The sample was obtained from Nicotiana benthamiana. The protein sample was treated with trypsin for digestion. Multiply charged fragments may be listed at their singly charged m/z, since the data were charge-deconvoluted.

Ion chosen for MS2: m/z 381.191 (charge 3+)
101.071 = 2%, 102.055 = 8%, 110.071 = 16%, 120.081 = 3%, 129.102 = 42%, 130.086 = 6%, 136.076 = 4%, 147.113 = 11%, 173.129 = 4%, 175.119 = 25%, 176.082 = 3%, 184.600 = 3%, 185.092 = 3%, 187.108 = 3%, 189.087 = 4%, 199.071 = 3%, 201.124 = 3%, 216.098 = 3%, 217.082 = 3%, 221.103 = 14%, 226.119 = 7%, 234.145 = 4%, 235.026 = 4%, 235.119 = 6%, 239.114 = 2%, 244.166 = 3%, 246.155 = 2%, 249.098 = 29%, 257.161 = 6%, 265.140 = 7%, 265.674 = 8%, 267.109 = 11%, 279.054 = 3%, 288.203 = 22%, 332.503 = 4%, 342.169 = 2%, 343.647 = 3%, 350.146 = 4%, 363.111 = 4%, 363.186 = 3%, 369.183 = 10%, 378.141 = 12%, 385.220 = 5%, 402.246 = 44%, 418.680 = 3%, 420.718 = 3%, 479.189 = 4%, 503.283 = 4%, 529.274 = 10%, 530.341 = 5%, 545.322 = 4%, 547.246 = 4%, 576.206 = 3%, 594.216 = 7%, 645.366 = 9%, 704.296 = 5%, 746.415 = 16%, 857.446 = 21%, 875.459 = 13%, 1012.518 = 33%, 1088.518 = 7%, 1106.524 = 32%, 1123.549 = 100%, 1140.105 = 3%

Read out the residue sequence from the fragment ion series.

A precursor at m/z 381.191 with charge 3+ means a neutral mass of 1140.551 Da.

Reading from the C-terminal end, the y series starts at water plus a proton (19.018):
y1 175.119: +156.101 = R
y2 288.203: +113.084 = L/I
y3 402.246: +114.043 = N
y4 530.341: +128.095 = K
y5 645.366: +115.025 = D
y6 746.415: +101.049 = T
y7 875.459: +129.044 = E
y8 1012.518: +137.059 = H
From: last y ion; to: whole peptide (MH+); difference: 129.04 = E

The peptide in the match is EHETDKNLR, at 1140.552 Da by calculation. The ladders do not distinguish L from I.

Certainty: 99%
Fragment annotation:
mz,ion
175.119,y1 +R
288.203,y2 +L
402.246,y3 +N
530.341,y4 +K
265.674,y4(2+)
645.366,y5 +D
746.415,y6 +T
875.459,y7 +E
1012.518,y8 +H
267.109,b2 +EH
385.220,y3-NH3
257.161,y4-NH3(2+)
857.446,y7-H2O
378.141,b3-H2O
479.189,b4-H2O
594.216,b5-H2O
418.680,b7-H2O(2+)
102.055,a1
239.114,a2
189.087,int. TD-CO
199.071,int. TD-H2O
217.082,int. TD
110.071,imm H